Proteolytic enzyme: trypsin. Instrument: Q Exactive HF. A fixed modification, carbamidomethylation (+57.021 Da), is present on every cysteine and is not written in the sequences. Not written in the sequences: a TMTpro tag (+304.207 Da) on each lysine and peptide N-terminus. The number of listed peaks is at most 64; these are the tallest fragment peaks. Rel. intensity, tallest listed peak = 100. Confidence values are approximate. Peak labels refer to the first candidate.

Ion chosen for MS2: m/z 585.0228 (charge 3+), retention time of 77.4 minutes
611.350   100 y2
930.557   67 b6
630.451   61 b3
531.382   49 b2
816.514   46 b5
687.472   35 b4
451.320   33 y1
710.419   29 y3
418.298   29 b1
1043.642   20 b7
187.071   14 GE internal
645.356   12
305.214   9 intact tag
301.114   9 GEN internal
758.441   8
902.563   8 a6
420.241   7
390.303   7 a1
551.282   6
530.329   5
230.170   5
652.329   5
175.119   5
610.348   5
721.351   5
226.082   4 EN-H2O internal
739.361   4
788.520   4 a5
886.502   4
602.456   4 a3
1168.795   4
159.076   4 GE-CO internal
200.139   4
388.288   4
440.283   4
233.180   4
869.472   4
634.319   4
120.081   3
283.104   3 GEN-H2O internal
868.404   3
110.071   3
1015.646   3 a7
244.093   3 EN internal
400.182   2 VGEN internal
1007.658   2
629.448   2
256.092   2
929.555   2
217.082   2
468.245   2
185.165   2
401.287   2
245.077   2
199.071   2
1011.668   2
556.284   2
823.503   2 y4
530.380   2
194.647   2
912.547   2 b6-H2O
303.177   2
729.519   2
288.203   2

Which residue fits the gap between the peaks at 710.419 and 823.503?
Subtraction gives 113.084, which matches the residue mass of leucine or isoleucine (L/I) (113.084).

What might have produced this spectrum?
ILVGENLVCK (99%)

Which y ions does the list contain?
y1, y2, y3 and y4.

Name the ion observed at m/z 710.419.
The peak at m/z 710.419 is y3: the last 3 residues (VCK), charge 1+.

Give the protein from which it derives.
Proto-oncogene tyrosine-protein kinase Src (Src, Q9WUD9), residues 395 to 404 (shared; other genes: 1).